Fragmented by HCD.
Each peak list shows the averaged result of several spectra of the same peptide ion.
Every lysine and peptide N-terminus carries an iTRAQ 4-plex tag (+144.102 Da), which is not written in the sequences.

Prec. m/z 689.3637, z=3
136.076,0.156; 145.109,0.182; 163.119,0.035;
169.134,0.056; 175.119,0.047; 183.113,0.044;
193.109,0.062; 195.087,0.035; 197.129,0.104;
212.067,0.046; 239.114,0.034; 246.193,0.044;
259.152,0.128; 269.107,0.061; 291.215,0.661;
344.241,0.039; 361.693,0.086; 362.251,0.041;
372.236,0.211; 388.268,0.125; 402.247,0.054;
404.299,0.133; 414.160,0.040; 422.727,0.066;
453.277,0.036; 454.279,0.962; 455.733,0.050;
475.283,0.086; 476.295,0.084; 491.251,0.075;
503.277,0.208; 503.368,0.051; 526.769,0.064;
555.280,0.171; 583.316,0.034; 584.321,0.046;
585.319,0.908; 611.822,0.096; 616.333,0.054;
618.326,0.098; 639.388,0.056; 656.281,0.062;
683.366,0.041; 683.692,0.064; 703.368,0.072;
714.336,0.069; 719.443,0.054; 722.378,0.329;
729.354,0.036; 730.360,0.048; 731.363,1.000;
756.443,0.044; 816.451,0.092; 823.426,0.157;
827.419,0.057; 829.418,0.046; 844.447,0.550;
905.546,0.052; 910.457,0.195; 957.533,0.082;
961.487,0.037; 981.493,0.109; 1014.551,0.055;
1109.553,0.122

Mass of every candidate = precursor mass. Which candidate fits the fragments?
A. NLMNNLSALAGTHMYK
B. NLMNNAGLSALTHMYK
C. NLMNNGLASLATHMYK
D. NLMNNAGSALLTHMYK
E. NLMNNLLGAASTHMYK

Choice E (NLMNNLLGAASTHMYK). For the b and y ions, the match counts are 12 for A, 10 for B, 11 for C, 10 for D and 21 for E.

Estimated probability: 99%
Annotation: 291.215 [y1 +K]; 454.279 [y2 +Y]; 585.319 [y3 +M]; 722.378 [y4 +H]; 361.693 [y4^2]; 823.426 [y5 +T]; 910.457 [y6 +S]; 455.733 [y6^2]; 981.493 [y7 +A]; 491.251 [y7^2]; 526.769 [y8^2 +A]; 1109.553 [y9 +G]; 555.280 [y9^2]; 611.822 [y10^2 +L]; 259.152 [b1 +N]; 372.236 [b2 +L]; 503.277 [b3 +M]; 731.363 [b5 +NN]; 844.447 [b6 +L]; 957.533 [b7 +L]; 1014.551 [b8 +G]; 714.336 [b5-NH3]; 827.419 [b6-NH3]; 344.241 [a2]; 475.283 [a3]; 703.368 [a5]; 816.451 [a6]; 683.366 [precursor-H2O^3]; 683.692 [precursor-NH3^3]; 239.114 [int(TH)]; 269.107 [int(HM)]; 136.076 [immonium Y]; 145.109 [intact tag]